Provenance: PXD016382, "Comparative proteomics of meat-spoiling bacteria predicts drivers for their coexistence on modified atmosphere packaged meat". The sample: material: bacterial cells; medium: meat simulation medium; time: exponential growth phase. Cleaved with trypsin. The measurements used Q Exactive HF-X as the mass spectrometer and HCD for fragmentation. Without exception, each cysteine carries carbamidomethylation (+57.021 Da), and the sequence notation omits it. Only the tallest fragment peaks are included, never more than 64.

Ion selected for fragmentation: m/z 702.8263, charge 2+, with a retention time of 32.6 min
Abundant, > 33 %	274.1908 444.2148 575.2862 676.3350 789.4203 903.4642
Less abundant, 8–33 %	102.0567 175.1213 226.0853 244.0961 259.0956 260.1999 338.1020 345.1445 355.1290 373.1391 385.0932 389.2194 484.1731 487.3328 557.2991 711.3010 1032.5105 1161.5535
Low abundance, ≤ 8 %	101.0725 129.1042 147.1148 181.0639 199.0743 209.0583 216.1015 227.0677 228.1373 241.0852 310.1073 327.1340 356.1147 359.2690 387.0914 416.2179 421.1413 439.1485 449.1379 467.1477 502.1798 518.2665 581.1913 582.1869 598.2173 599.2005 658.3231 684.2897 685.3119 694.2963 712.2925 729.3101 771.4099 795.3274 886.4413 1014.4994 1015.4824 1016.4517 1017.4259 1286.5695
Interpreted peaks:
  175.1213 y1 +R
  274.1908 y2 +V
  389.2194 y3 +D
  518.2665 y4 +E
  575.2862 y5 +G
  676.3350 y6 +T
  789.4203 y7 +L
  903.4642 y8 +N
  1032.5105 y9 +E
  1161.5535 y10 +E
  244.0961 b2 +EN
  373.1391 b3 +E
  502.1798 b4 +E
  729.3101 b6 +NL
  658.3231 y6-H2O
  771.4099 y7-H2O
  886.4413 y8-NH3
  1014.4994 y9-H2O
  1015.4824 y9-NH3
  226.0853 b2-H2O
  227.0677 b2-NH3
  355.1290 b3-H2O
  356.1147 b3-NH3
  484.1731 b4-H2O
  598.2173 b5-H2O
  599.2005 b5-NH3
  711.3010 b6-H2O
  712.2925 b6-NH3
  102.0567 a1
  216.1015 a2
  345.1445 a3
  228.1373 int. NL
  241.0852 int. EE-H2O
  259.0956 int. EE
Candidate sequences:
1. ENEENLTGEDVR (confidence 99%)
Mods: none; Formula: C55H89N17O26; Monoisotopic mass: 1403.6165 Da; Precursor error: +15.4 ppm; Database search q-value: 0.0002; Neutral mass: 1403.638 Da; Residues whose order the peaks leave open: E1-N2